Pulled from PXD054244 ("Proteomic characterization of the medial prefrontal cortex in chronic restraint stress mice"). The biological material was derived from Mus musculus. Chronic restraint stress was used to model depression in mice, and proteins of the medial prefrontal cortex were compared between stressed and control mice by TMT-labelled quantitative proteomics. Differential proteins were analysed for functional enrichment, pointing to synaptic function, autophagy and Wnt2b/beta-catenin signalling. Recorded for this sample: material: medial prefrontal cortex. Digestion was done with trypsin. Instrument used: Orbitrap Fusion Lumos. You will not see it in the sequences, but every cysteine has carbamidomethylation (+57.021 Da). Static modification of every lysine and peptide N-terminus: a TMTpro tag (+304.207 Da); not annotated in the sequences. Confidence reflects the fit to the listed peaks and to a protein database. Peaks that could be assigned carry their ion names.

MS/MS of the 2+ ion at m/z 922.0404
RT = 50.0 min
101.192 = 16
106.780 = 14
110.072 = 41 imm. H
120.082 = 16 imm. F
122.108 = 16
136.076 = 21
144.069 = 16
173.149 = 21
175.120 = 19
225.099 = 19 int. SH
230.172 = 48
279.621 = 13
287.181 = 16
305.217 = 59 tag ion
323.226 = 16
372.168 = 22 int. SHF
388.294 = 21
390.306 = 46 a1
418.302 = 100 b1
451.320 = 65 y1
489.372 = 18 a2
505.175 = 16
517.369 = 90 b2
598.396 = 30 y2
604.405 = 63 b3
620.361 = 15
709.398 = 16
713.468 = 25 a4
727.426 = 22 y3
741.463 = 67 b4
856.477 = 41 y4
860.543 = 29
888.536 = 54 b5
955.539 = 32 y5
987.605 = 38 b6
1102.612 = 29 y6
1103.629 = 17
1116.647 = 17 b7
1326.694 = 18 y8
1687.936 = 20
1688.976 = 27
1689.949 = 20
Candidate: LVSHFVEEFK
Reliability: almost certain, 99%
Formula: C75[13C]14H137N15[15N]4O22
Calculated mass: 1842.0537 Da
Cleavages seen: 9 of 9
Residues whose order the peaks leave open: none